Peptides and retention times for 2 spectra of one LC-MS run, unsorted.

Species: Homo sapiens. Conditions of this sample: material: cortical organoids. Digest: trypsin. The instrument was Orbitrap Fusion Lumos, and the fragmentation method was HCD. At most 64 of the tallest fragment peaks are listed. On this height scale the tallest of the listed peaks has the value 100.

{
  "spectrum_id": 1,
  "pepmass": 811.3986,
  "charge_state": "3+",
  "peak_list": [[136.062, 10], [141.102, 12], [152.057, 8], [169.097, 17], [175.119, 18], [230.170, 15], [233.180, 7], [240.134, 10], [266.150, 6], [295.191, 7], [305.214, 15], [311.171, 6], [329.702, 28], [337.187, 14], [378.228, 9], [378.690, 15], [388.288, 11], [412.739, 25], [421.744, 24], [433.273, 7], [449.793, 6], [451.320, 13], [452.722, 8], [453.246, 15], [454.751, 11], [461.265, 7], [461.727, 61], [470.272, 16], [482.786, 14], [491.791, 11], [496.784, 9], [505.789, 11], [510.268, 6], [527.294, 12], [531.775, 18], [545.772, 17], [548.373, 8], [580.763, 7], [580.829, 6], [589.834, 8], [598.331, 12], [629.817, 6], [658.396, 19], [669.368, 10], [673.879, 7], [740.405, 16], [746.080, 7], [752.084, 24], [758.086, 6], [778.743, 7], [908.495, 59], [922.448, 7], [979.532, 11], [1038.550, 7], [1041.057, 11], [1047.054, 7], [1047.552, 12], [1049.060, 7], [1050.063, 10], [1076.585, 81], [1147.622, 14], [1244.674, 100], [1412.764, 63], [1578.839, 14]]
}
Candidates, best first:
1. [TMTpro]-QRS[Phospho]PS[Phospho]PAPAPAPAAAAGPPTR	99%
Peak annotations: 141.102 is int. PA-CO, 169.097 is int. PA, 175.119 is y1, 240.134 is int. APA, 266.150 is int. PAP, 295.191 is b2 2+, 305.214 is whole tag, 311.171 is int. APAA, 329.702 is b3-H3PO4 2+, 337.187 is int. PAPA, 378.228 is b4-H3PO4 2+, 378.690 is b3 2+, 433.273 is b1, 453.246 is y4-NH3, 454.751 is y10 2+, 461.727 is b5-H3PO4 2+, 470.272 is y4, 510.268 is y5-NH3, 527.294 is y5, 545.772 is b7-H3PO4 2+, 598.331 is y6, 629.817 is b9-H3PO4 2+, 658.396 is b3-H3PO4, 669.368 is y7, 740.405 is y8, 778.743 is precursor-H3PO4 3+, 908.495 is y10, 922.448 is b5-H3PO4, 979.532 is y11, 1076.585 is y12, 1147.622 is y13, 1244.674 is y14, 1412.764 is y16, 1578.839 is y18-H3PO4
RT (min): 59.9

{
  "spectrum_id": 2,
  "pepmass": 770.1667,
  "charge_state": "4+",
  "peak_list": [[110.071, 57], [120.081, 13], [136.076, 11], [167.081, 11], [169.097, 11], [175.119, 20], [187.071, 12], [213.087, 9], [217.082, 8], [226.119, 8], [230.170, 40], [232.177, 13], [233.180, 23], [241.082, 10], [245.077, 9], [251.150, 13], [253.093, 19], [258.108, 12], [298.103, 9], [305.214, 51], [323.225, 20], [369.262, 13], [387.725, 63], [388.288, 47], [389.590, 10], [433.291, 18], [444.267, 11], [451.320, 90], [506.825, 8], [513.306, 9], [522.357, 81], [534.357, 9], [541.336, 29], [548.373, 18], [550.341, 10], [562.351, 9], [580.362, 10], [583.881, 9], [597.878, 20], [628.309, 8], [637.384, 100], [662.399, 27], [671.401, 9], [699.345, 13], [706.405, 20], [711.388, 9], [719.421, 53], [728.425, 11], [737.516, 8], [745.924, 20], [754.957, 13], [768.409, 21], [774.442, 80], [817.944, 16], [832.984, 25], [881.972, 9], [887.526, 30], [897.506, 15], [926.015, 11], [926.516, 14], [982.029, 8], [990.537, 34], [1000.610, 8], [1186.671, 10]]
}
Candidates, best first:
1. [TMTpro]-K[TMTpro]QFS[Phospho]LENVQEGEILHDAK[TMTpro]	99%
Peak annotations: 110.071 is imm. H, 120.081 is imm. F, 187.071 is int. EG, 251.150 is int. LH, 253.093 is int. HD, 258.108 is int. QE, 305.214 is whole tag, 369.262 is b1 2+, 387.725 is y4 2+, 433.291 is b2 2+, 444.267 is y5 2+, 451.320 is y1, 506.825 is b3 2+, 522.357 is y2, 541.336 is b4-H3PO4 2+, 597.878 is b5-H3PO4 2+, 637.384 is y3, 662.399 is b6-H3PO4 2+, 711.388 is b6 2+, 719.421 is b7-H3PO4 2+, 737.516 is b1, 768.409 is b7 2+, 774.442 is y4, 817.944 is b8 2+, 832.984 is b9-H3PO4 2+, 881.972 is b9 2+, 887.526 is y5, 897.506 is b10-H3PO4 2+, 926.015 is b11-H3PO4 2+, 926.516 is b11-H3PO4 2+ iso1, 990.537 is b12-H3PO4 2+, 1000.610 is y6, 1186.671 is y8
RT (min): 106.0